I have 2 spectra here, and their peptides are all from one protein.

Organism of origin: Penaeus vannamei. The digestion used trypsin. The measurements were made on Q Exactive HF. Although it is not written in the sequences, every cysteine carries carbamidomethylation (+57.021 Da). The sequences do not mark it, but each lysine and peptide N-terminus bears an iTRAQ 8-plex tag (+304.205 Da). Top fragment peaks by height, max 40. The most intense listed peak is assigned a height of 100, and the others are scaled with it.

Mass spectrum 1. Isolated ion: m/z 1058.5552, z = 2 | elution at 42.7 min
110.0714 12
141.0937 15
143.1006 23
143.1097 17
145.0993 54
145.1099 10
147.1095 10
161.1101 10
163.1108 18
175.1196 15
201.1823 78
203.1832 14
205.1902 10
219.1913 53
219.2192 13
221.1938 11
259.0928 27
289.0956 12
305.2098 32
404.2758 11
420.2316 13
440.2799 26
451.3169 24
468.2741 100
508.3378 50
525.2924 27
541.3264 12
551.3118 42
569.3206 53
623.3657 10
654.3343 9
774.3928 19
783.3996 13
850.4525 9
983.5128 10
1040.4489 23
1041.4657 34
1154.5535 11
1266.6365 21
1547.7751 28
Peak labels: 451.3169 = y1, 508.3378 = y2, 623.3657 = y3, 783.3996 = y4, 983.5128 = y6, 1266.6365 = y8, 1547.7751 = y11, 774.3928 = y11++, 468.2741 = b1, 569.3206 = b2, 850.4525 = b5, 551.3118 = b2-H2O, 440.2799 = a1, 541.3264 = a2, 305.2098 = tag ion
Likeliest peptide: YTPPSPWSICDGK
Estimated probability: 99%
Runners-up: none close

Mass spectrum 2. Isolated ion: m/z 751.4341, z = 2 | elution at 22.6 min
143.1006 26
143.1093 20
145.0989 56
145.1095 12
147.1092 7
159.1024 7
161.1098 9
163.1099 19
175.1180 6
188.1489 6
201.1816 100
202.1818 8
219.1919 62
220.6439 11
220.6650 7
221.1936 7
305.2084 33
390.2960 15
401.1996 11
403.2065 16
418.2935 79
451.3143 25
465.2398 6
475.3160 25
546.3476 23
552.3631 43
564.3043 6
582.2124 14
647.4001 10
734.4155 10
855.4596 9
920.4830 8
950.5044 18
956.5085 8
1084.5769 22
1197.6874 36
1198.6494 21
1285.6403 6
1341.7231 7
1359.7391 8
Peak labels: 451.3143 = y1, 552.3631 = y2, 855.4596 = y5, 956.5085 = y6, 1084.5769 = y8, 418.2935 = b1, 475.3160 = b2, 546.3476 = b3, 647.4001 = b4, 950.5044 = b7, 390.2960 = a1, 305.2084 = tag ion
Likeliest peptide: IGATSTDTK
Estimated probability: 99%
Runners-up: none close

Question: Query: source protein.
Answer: Putative laminin A chain (C7M84_011963, A0A423T016).

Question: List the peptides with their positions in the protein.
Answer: YTPPSPWSICDGK (259-271), IGATSTDTK (300-308).

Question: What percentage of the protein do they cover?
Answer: Residue count: 22 covered of 364 total (6%).